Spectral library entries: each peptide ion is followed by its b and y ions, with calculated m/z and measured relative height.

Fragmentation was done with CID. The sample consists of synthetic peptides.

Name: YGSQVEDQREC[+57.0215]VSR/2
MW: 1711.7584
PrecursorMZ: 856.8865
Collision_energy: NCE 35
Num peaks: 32
262.151 5 y(2)
308.124 2 b(3)
361.219 6 y(3)
436.183 9 b(4)
467.730 85 y(7)^2+
521.250 26 y(4)
525.243 19 y(8)^2+
532.244 2 b(9)^2+
535.251 8 b(5)
589.765 2 y(9)^2+
596.765 1 b(10)^2+
639.299 5 y(10)^2+
650.293 29 y(5)
664.294 8 b(6)
676.780 4 b(11)^2+
703.328 4 y(11)^2+
726.315 5 b(12)^2+
746.844 23 y(12)^2+
775.355 8 y(13)^2+
779.321 44 b(7)
907.379 1 b(8)
934.452 100 y(7)
1049.479 8 y(8)
1063.480 8 b(9)
1178.522 3 y(9)
1192.523 30 b(10)
1277.590 1 y(10)
1352.554 2 b(11)
1405.649 1 y(11)
1451.622 5 b(12)
1492.681 1 y(12)
1538.654 19 b(13)

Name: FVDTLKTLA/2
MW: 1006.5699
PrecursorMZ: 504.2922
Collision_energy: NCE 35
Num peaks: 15
203.139 4 y(2)
247.144 28 b(2)
304.187 3 y(3)
362.171 14 b(3)
432.282 14 y(4)
459.768 39 b(8)^2+
463.219 9 b(4)
545.366 9 y(5)
576.303 10 b(5)
646.413 14 y(6)
704.398 6 b(6)
761.440 100 y(7)
805.445 8 b(7)
860.509 4 y(8)
918.529 5 b(8)

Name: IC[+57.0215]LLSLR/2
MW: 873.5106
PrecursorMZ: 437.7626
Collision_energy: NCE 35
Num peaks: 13
175.119 2 y(1)
274.122 45 b(2)
288.203 2 y(2)
301.205 1 y(5)^2+
375.235 17 y(3)
381.221 9 y(6)^2+
387.206 20 b(3)
488.319 31 y(4)
500.290 6 b(4)
587.322 1 b(5)
601.403 100 y(5)
700.406 1 b(6)
761.434 13 y(6)

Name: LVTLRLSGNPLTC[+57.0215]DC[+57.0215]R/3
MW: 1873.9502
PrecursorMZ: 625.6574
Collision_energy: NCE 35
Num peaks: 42
175.119 1 y(1)
213.160 6 b(2)
225.592 1 y(3)^2+
292.200 1 b(5)^2+
305.607 1 y(4)^2+
314.207 2 b(3)
335.150 8 y(2)
348.742 1 b(6)^2+
356.131 6 y(5)^2+
392.258 2 b(7)^2+
412.673 4 y(6)^2+
420.769 1 b(8)^2+
427.292 2 b(4)
450.177 6 y(3)
461.199 27 y(7)^2+
477.790 12 b(9)^2+
518.221 9 y(8)^2+
526.317 27 b(10)^2+
546.732 6 y(9)^2+
582.859 27 b(11)^2+
583.393 19 b(5)
590.248 7 y(10)^2+
610.207 34 y(4)
633.382 4 b(12)^2+
696.477 4 b(6)
711.255 52 y(5)
713.398 6 b(13)^2+
724.840 3 y(12)^2+
770.911 3 b(14)^2+
781.382 8 y(13)^2+
783.509 9 b(7)
824.339 14 y(6)
831.906 100 y(14)^2+
840.530 4 b(8)
881.440 5 y(15)^2+
921.392 10 y(7)
954.573 26 b(9)
1035.435 1 y(8)
1051.626 1 b(10)
1092.456 1 y(9)
1164.710 2 b(11)
1265.758 1 b(12)

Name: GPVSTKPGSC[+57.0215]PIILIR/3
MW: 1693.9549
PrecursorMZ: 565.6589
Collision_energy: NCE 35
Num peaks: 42
155.081 1 b(2)
175.119 1 y(1)
201.147 1 y(3)^2+
254.150 6 b(3)
257.689 1 y(4)^2+
288.203 1 y(2)
314.231 1 y(5)^2+
334.192 1 b(7)^2+
341.182 2 b(4)
362.703 9 b(8)^2+
362.758 9 y(6)^2+
401.287 3 y(3)
406.219 1 b(9)^2+
442.230 4 b(5)
442.773 4 y(7)^2+
486.234 6 b(10)^2+
486.289 6 y(8)^2+
514.371 11 y(4)
514.800 11 y(9)^2+
534.761 3 b(11)^2+
570.325 1 b(6)
591.303 2 b(12)^2+
627.374 10 y(11)^2+
627.455 10 y(5)
647.845 1 b(13)^2+
667.377 1 b(7)
677.897 21 y(12)^2+
704.387 2 b(14)^2+
721.413 100 y(13)^2+
724.399 17 b(8)
724.508 17 y(6)
760.929 1 b(15)^2+
770.948 33 y(14)^2+
811.431 1 b(9)
819.474 1 y(15)^2+
884.539 1 y(7)
971.461 5 b(10)
971.571 5 y(8)
1028.592 1 y(9)
1068.514 1 b(11)
1125.645 1 y(10)
1181.598 1 b(12)

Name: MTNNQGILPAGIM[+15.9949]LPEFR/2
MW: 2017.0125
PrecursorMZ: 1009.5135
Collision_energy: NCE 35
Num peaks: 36
322.187 2 y(2)
347.138 1 b(3)
451.230 1 y(3)
461.181 1 b(4)
525.276 1 y(9)^2+
548.283 15 y(4)
589.240 3 b(5)
630.344 1 y(11)^2+
646.261 1 b(6)
661.367 6 y(5)
715.397 1 y(13)^2+
759.345 5 b(7)
779.427 2 y(14)^2+
808.402 9 y(6)
836.448 2 y(15)^2+
872.429 12 b(8)
893.469 3 y(16)^2+
921.486 2 y(7)
943.993 1 y(17)^2+
969.482 2 b(9)
978.508 13 y(8)
1040.519 4 b(10)
1049.545 1 y(9)
1097.541 1 b(11)
1146.598 100 y(10)
1210.625 4 b(12)
1259.682 40 y(11)
1357.660 3 b(13)
1372.766 2 y(12)
1429.787 9 y(13)
1470.744 7 b(14)
1557.846 1 y(14)
1567.797 1 b(15)
1671.889 1 y(15)
1696.840 1 b(16)
1843.908 2 b(17)